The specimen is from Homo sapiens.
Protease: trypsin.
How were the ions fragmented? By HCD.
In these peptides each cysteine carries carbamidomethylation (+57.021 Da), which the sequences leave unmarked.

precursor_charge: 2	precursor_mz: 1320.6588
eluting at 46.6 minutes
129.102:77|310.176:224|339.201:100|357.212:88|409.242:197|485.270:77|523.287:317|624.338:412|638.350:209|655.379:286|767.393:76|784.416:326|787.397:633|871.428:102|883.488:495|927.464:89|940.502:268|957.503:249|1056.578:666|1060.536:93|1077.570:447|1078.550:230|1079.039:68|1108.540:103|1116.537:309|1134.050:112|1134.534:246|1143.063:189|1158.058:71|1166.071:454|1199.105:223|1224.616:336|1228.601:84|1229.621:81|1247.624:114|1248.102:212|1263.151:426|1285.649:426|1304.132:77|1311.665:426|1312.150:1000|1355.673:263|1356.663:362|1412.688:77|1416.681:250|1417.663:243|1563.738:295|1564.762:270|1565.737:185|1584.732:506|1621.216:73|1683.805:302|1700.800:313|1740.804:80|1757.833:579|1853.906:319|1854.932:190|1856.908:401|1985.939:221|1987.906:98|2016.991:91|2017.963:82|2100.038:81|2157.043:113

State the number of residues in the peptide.
24 residues long.

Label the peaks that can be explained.
310.176 y2 +YK, 409.242 y3 +V, 523.287 y4 +N, 624.338 y5 +T, 787.397 y6 +Y, 957.503 y8 +GI, 1056.578 y9 +V, 1228.601 y11 +GD, 1285.649 y12 +G, 1416.681 y13 +M, 1563.738 y14 +F, 1700.800 y15 +H, 1757.833 y16 +G, 1856.908 y17 +V, 1985.939 y18 +E, 1199.105 y22^2, 1263.151 y23^2 +K, 357.212 b3 +DKL, 485.270 b4 +Q, 655.379 b6 +GI, 784.416 b7 +E, 883.488 b8 +V, 940.502 b9 +G, 1077.570 b10 +H, 1224.616 b11 +F, 1355.673 b12 +M, 1412.688 b13 +G, 1584.732 b15 +GD, 1683.805 b16 +V, 1740.804 b17 +G, 1853.906 b18 +I, 927.464 b18^2, 2016.991 b19 +Y, 1116.537 b21^2 +TN, 1166.071 b22^2 +V, 1247.624 b23^2 +Y, 129.102 y1-H2O, 1134.050 y21-NH3^2, 339.201 b3-H2O, 638.350 b6-NH3, 767.393 b7-NH3, 1060.536 b10-NH3, 2100.038 b20-H2O, 1311.665 p-H2O^2, 1312.150 p-NH3^2

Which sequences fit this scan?
DKLQGIEVGHFMGGDVGIYTNVYK
ID confidence: confident

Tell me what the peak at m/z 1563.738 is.
The signal at m/z 1563.738 corresponds to y14, namely the last 14 residues (FMGGDVGIYTNVYK), charge 1+.

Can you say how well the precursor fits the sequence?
-0.9 ppm, based on a calculated m/z of 1320.6600.

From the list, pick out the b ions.
b3, b4, b6, b7, b8, b9, b10, b11, b12, b13, b15, b16, b17, b18, b19, b21, b22 and b23.